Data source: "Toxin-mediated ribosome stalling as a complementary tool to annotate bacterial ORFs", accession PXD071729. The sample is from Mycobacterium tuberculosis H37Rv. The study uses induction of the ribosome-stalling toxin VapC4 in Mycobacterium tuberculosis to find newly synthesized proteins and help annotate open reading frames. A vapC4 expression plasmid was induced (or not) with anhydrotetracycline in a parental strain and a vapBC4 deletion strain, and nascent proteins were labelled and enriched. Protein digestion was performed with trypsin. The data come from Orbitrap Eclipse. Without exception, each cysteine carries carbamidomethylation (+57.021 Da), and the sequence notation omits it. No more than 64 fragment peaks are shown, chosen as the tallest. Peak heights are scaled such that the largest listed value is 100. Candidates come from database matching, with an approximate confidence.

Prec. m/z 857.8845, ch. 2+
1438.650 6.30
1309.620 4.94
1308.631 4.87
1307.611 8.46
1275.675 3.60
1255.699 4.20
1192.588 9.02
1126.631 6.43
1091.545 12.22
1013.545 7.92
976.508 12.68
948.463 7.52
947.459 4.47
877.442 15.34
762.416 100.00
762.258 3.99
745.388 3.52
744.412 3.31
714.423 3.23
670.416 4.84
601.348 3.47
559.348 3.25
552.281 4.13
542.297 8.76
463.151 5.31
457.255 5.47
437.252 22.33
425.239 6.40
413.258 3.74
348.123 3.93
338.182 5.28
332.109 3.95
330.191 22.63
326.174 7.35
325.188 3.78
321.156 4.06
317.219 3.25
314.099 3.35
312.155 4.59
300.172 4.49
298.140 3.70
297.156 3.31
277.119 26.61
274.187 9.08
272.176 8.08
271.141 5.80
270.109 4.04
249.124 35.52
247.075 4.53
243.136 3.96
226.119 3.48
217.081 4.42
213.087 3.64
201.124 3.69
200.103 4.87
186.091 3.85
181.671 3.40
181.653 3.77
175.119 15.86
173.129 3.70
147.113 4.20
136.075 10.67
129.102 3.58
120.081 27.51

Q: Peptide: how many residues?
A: The peptide is 14 residues long.

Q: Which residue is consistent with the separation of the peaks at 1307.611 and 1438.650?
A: gap=131.039; residue=methionine (M); residue mass=131.040

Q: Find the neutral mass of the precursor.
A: Evaluating 2 × (m/z − 1.00728) gives 1713.754 Da.

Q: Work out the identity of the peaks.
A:
- 175.119: y1+ +R
- 338.182: y2+ +Y
- 437.252: y3+ +V
- 552.281: y4+ +D
- 762.416: y6+ +PI
- 877.442: y7+ +D
- 976.508: y8+ +V
- 1091.545: y9+ +D
- 1192.588: y10+ +T
- 1307.611: y11+ +D
- 1438.650: y12+ +M
- 277.119: b2+ +FE
- 321.156: y2-NH3+
- 744.412: y6-H2O+
- 745.388: y6-NH3+
- 249.124: a2+
- 213.087: int DP
- 217.081: int DT
- 247.075: int MD
- 312.155: int VDP
- 314.099: int DTD-H2O
- 326.174: int DPI
- 332.109: int DTD
- 348.123: int MDT
- 425.239: int VDPI
- 463.151: int MDTD
- 120.081: immonium F
- 136.075: immonium Y

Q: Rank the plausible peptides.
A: FEMDTDVDPIDVYR
Confidence: 99%
Also possible: none in contention

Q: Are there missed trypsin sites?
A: Missed sites: 0.